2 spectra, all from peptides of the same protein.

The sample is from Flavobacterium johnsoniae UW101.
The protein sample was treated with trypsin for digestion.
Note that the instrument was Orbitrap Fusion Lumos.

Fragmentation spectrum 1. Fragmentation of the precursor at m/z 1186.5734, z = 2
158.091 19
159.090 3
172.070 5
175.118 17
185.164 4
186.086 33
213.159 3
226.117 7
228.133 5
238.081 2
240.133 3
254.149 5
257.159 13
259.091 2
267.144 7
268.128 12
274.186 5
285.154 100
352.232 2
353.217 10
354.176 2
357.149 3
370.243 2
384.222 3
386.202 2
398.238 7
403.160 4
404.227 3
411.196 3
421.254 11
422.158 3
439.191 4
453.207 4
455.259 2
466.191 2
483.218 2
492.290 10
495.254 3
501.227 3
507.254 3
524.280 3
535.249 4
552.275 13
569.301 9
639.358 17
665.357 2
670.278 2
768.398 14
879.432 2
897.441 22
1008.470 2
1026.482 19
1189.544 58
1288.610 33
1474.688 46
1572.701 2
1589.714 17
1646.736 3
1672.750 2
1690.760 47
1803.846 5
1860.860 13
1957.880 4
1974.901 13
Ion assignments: y1 +R at 175.118, y2 +V at 274.186, y3 +F at 421.254, y4 +A at 492.290, y5 +F at 639.358, y6 +E at 768.398, y7 +E at 897.441, y8 +E at 1026.482, y9 +Y at 1189.544, y10 +V at 1288.610, y11 +W at 1474.688, y12 +D at 1589.714, y13 +T at 1690.760, y14 +I at 1803.846, y15 +G at 1860.860, y16 +N at 1974.901, b2 +NA at 186.086, b3 +V at 285.154, b4 +I at 398.238, b6 +NG at 569.301, y3-NH3 at 404.227, y7-H2O at 879.432, y8-H2O at 1008.470, y12-NH3 at 1572.701, y13-H2O at 1672.750, y16-NH3 at 1957.880, b3-H2O at 267.144, b3-NH3 at 268.128, b5-NH3 at 495.254, b6-NH3 at 552.275, b7-NH3 at 665.357, a2 at 158.091, a3 at 257.159, a4 at 370.243, internal NG at 172.070, internal VI-CO at 185.164, internal VI at 213.159, internal IN at 228.133, internal EE at 259.091, internal VING at 384.222, internal NGIT at 386.202, internal TDW at 403.160, imm W at 159.090
Putative IDs:
* NAVINGITDWVYEEEFAFVR, 99%

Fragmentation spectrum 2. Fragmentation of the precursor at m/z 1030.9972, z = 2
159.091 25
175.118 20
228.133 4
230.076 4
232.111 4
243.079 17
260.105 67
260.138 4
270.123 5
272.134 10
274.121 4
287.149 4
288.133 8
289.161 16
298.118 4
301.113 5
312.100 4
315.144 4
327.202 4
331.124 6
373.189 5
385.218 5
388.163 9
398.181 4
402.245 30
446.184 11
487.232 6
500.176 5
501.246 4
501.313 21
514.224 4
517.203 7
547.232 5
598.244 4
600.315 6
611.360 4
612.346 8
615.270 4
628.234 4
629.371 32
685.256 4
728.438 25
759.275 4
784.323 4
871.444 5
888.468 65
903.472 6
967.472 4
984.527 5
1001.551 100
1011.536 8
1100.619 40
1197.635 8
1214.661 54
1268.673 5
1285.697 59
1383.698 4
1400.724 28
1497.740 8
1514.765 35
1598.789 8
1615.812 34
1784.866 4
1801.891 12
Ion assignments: y1 +R at 175.118, y2 +N at 289.161, y3 +L at 402.245, y4 +V at 501.313, y5 +Q at 629.371, y6 +V at 728.438, y7 +C[Carbamidomethyl] at 888.468, y8 +L at 1001.551, y9 +V at 1100.619, y10 +N at 1214.661, y11 +A at 1285.697, y12 +D at 1400.724, y13 +N at 1514.765, y14 +T at 1615.812, y15 +W at 1801.891, b2 +MQ at 260.105, b3 +W at 446.184, b4 +T at 547.232, y2-NH3 at 272.134, y3-NH3 at 385.218, y5-NH3 at 612.346, y7-NH3 at 871.444, y8-NH3 at 984.527, y10-NH3 at 1197.635, y11-NH3 at 1268.673, y12-NH3 at 1383.698, y13-NH3 at 1497.740, y14-NH3 at 1598.789, y15-NH3 at 1784.866, b2-NH3 at 243.079, b6-NH3 at 759.275, a2 at 232.111, internal VQ at 228.133, internal ND at 230.076, internal WT-CO at 260.138, internal WT-H2O at 270.123, internal LC[Carbamidomethyl] at 274.121, internal QW-CO at 287.149, internal WT at 288.133, internal NDA at 301.113, internal QW at 315.144, internal NVL at 327.202, internal TND at 331.124, internal VLC[Carbamidomethyl] at 373.189, internal C[Carbamidomethyl]VQ at 388.163, internal NVLC[Carbamidomethyl] at 487.232, internal LC[Carbamidomethyl]VQ at 501.246, internal WTND at 517.203, imm W at 159.091
Putative IDs:
* MQWTNDANVLC[Carbamidomethyl]VQVLNR, 99%

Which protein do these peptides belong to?
Peptidase family S9B, dipeptidylpeptidase IV domain protein (Fjoh_1419, A5FK22).

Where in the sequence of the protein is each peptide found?
NAVINGITDWVYEEEFAFVR (179-198), MQWTNDANVLCVQVLNR (278-294).

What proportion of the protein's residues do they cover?
Residue count: 37 covered of 723 total (5%).